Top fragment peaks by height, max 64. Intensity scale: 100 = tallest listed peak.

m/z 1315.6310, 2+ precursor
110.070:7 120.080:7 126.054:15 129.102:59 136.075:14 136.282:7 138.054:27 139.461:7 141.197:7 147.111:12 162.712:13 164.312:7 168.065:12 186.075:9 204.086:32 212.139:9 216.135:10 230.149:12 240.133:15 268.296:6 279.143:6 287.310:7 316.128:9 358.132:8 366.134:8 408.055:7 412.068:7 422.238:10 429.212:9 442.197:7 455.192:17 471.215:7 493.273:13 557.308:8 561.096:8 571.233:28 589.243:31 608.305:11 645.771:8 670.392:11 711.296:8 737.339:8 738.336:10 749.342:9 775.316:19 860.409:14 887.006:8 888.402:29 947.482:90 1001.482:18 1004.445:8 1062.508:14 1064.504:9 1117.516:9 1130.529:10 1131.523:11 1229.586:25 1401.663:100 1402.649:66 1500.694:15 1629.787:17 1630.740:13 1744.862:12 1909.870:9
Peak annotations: 147.111 [y1 +K], 493.273 [y4 +QFA], 608.305 [y5 +D], 737.339 [y6 +E], 947.482 [y8 +PL], 1062.508 [y9 +D], 1401.663 [y13], 1500.694 [y14 +V], 1629.787 [y15 +E], 589.243 [b5], 775.316 [b6 +W], 888.402 [b7 +L], 1001.482 [b8 +I], 1130.529 [b9 +E], 1229.586 [b10 +V], 129.102 [y1-H2O], 442.197 [b4-H2O], 571.233 [b5-H2O], 860.409 [a7], 212.139 [internal TK-H2O], 230.149 [internal TK], 316.128 [internal EW], 358.132 [internal GNAD], 429.212 [internal EWL], 557.308 [internal KEWL], 120.080 [immonium F], 1131.523 [b9 isotope]
Candidates:
* DDTKEWLIEVPGNADPLEDQFAK (confidence 0.99)
Modified residues: none | Monoisotopic mass: 2629.2548 Da | Error: -2.8 ppm | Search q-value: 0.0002 | Source protein: Ribosome biogenesis regulatory protein homolog (RRS1, Q15050) | Residues: 151-173 | Species: Homo sapiens | Residues whose order the peaks leave open: D1-E5, P11-A14, P16-L17, Q20-A22

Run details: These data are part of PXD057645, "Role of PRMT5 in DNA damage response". Taxon: Homo sapiens. Peptides were generated by digestion with trypsin. Instrument = Orbitrap Exploris 240; fragmentation = HCD.